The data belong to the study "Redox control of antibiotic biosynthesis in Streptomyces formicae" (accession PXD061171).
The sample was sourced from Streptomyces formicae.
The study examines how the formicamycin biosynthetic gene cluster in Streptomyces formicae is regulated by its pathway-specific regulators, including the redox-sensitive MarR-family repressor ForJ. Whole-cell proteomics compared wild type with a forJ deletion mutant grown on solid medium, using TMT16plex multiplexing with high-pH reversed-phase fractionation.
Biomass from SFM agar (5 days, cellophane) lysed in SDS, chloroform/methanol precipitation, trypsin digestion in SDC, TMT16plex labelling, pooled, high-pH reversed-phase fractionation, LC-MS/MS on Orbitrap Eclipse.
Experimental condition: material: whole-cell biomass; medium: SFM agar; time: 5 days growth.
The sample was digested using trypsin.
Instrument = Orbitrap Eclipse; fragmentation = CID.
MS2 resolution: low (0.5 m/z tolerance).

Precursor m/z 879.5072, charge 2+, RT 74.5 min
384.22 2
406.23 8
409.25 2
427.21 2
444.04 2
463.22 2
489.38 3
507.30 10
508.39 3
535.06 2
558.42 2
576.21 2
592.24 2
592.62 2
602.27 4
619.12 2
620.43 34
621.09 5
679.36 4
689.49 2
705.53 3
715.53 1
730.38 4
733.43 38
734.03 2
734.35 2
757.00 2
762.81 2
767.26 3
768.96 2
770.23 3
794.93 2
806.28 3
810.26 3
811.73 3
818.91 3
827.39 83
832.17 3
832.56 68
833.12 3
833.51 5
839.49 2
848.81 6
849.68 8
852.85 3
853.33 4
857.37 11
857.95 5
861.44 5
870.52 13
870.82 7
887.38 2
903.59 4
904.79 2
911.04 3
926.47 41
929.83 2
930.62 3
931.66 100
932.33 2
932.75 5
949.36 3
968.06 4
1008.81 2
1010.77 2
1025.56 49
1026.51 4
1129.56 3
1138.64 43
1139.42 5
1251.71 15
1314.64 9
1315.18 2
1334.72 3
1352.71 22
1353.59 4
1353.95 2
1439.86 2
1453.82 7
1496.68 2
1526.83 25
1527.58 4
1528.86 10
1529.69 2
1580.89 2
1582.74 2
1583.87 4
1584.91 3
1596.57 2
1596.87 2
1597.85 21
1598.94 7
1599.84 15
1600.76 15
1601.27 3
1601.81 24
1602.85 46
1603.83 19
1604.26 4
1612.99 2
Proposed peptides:
- [TMTpro]-TTLLVVPTANPDGR	0.99
Calculated mass: 1757.0008 Da
Share of listed intensity explained: 62%
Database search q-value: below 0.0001
Protein: Putative carboxypeptidase (KY5_7109, A0A291QKS6)
Location: 132-145
Organism: Streptomyces formicae
Neutral mass: 1757.000 Da
Fragment ions: b1+ at 406.23, y4-NH3+ at 427.21, b2-H2O+ at 489.38, b2+ at 507.30, b2+ isotope at 508.39, b3+ at 620.43, a4+ at 705.53, y7+ at 730.38, b4+ at 733.43, y8+ at 827.39, b5+ at 832.56, precursor-H2O++ at 870.52, a6+ at 903.59, y9+ at 926.47, b6+ at 931.66, y10+ at 1025.56, y10+ isotope at 1026.51, y11+ at 1138.64, y12+ at 1251.71, b10+ at 1314.64, y13-H2O+ at 1334.72, y13+ at 1352.71, y13+ isotope at 1353.59, b12+ at 1526.83, b13+ at 1583.87, b13+ isotope at 1584.91